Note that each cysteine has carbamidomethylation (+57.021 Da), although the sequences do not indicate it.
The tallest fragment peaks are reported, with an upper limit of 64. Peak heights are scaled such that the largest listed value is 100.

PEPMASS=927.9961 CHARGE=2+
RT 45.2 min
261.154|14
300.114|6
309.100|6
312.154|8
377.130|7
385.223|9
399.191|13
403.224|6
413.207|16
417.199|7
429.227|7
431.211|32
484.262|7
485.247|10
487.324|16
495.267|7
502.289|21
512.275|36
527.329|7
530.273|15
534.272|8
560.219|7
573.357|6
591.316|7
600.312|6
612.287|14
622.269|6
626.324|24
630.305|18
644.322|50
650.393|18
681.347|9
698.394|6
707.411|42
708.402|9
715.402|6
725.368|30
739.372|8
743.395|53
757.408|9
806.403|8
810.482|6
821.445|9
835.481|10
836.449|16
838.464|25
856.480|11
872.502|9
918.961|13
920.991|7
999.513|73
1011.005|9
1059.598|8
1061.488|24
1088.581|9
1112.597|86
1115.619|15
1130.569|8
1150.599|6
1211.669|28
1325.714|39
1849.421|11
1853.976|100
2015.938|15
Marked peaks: y(9) = 1112.60, y(8) = 999.51, b(7) = 743.40, b(6) = 644.32, y(6) = 707.41, y(11) = 1325.71, b(5)-H2O = 512.28, b(4) = 431.21, y(10) = 1211.67, b(8)-H2O = 838.46, b(6)-H2O = 626.32, a(5) = 502.29, y(5) = 650.39, b(4)-H2O = 413.21, y(7) = 836.45, y(4) = 487.32, b(5) = 530.27, y(2) = 261.15, b(8) = 856.48, b(3)-H2O = 312.15, b(10)-H2O = 1130.57, TDTV internal = 417.20, a(7) = 715.40
Candidates:
1. ITDTVNVIYEGYLINK 0.65
2. ITDTVNVLYEGYLLNK 0.30
Precursor neutral mass: 1853.978 Da

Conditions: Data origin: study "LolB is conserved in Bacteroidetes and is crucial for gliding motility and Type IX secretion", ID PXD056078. Species sampled: Flavobacterium johnsoniae. The peptides come from proteins digested with trypsin. The mass spectrometer used for acquisition was timsTOF Pro.